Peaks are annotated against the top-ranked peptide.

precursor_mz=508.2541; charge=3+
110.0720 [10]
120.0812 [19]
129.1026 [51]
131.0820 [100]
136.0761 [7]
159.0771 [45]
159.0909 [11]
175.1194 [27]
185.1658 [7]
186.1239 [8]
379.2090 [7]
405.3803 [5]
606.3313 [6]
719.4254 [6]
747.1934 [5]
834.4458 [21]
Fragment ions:
  175.1194 y1 +R
  379.2090 y3 +GF
  606.3313 y5 +VQ
  719.4254 y6 +L
  834.4458 y7 +D
  159.0771 b2 +SA
  131.0820 a2
  186.1239 GK internal
  120.0812 imm. F
Matches: {"SAETDGKDLVQGFR": 0.90}
Modified residues: none | Precursor mass error: -1.2 ppm | Intensity explained: 71% | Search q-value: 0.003 | Measured neutral mass: 1521.740 Da | Specificity: one end was not made by the enzyme

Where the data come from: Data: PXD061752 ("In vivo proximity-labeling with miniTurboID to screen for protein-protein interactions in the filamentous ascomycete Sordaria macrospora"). The sample comes from Sordaria macrospora. Experimental condition: material: mycelium, biotin affinity-enriched proteins; medium: Biomalt maize medium. Enzyme: trypsin. The experiment used Q Exactive HF as its mass spectrometer. Fragments with a clear isotope pattern were recalculated as singly charged ions.